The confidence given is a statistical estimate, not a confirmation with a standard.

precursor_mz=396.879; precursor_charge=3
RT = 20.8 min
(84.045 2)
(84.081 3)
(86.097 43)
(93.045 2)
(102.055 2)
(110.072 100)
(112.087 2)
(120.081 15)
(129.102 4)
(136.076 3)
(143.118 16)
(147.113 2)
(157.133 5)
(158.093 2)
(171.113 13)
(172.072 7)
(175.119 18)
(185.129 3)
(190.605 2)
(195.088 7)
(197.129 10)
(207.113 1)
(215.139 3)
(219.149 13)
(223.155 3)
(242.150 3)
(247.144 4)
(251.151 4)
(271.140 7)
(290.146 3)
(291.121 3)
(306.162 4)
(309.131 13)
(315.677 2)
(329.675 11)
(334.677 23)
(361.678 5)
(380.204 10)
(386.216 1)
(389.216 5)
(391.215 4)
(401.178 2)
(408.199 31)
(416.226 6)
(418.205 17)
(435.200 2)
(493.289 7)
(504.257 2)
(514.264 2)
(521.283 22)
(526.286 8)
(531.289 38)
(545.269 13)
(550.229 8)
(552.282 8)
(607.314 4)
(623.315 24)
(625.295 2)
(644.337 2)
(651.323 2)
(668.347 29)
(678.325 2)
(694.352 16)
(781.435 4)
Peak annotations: imm. E-H2O at 84.045, imm. L/I at 86.097, imm. E at 102.055, imm. H at 110.072, imm. R-NH3 at 112.087, y(1)-NH3 at 158.093, int. GN at 172.072, y(1) at 175.119, b(2) at 195.088, int. IH-CO at 223.155, int. IH at 251.151, int. GNV at 271.140, b(3)-H2O at 291.121, b(3) at 309.131, b(6) 2+ at 329.675, y(5) 2+ at 334.677, a(4) at 380.204, b(7) 2+ at 386.216, y(6) 2+ at 391.215, y(3)-NH3 at 401.178, b(4) at 408.199, y(3) at 418.205, a(5) at 493.289, b(5)-NH3 at 504.257, y(4)-NH3 at 514.264, b(5) at 521.283, y(9) 2+ at 526.286, y(4) at 531.289, y(5)-NH3 at 651.323, y(5) at 668.347, y(6) at 781.435
Best hit: HGNVIHLNER (prob. 99%)
Mods: none
Molecular formula: C50H81N19O15
Calculated mass: 1187.6160 Da
Bonds covered: 8 of 9
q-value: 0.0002
Precursor neutral mass: 1187.615 Da

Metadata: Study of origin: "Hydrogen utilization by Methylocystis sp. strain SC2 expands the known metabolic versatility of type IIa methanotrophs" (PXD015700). The analysed material came from Methylocystis hydrogenophila. Sample details: strain: SC2; material: cells. Peptides were produced with trypsin as the protease. MS/MS acquired on Q Exactive.